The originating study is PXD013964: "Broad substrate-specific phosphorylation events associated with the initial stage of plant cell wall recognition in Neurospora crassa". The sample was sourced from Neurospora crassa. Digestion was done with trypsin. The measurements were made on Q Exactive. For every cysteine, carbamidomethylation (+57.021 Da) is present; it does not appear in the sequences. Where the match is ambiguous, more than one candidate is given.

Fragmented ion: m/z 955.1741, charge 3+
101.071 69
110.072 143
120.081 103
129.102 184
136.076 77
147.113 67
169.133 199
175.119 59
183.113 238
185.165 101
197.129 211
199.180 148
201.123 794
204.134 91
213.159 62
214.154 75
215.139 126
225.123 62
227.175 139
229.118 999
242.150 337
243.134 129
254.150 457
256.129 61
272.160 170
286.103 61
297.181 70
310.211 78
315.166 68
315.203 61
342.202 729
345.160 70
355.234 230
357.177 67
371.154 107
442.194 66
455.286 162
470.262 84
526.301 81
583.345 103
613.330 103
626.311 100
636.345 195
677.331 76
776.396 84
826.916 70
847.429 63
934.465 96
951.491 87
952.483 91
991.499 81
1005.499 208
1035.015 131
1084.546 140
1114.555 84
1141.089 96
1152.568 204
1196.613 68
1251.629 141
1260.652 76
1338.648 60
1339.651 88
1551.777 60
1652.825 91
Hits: {"DIILQIVSSEITGDKVFASAYSHELK": "very strong"}
Monoisotopic mass: 2862.5015 Da | Matched intensity: 77% | Protein's organism: Neurospora crassa | Order not fixed by the main ion series: D1-I2, S9-I11, G13-K15, H23-L25
Identified fragments: 101.07 imm(Q), 110.07 imm(H), 120.08 imm(F), 129.10 y1-H2O, 136.08 imm(Y), 147.11 y1, 185.17 int(IV-CO), 197.13 int(IT-H2O), 199.18 int(II-CO), 201.12 a2, 213.16 int(IV), 214.15 int(LQ-CO), 215.14 int(IT), 225.12 int(EI-H2O), 227.18 int(II), 229.12 b2, 242.15 int(LQ), 243.13 int(EI), 254.15 int(ITG-H2O), 272.16 int(ITG), 342.20 b3, 355.23 int(ILQ), 455.29 b4, 526.30 y4, 583.35 b5, 613.33 y5, 776.40 y6, 826.92 y15^2, 847.43 y7, 934.47 y8, 991.50 y18^2, 1005.50 y9, 1035.02 y19^2, 1084.55 y20^2, 1141.09 y21^2, 1152.57 y10, 1196.61 y22-NH3^2, 1251.63 y11, 1551.78 y14, 1652.83 y15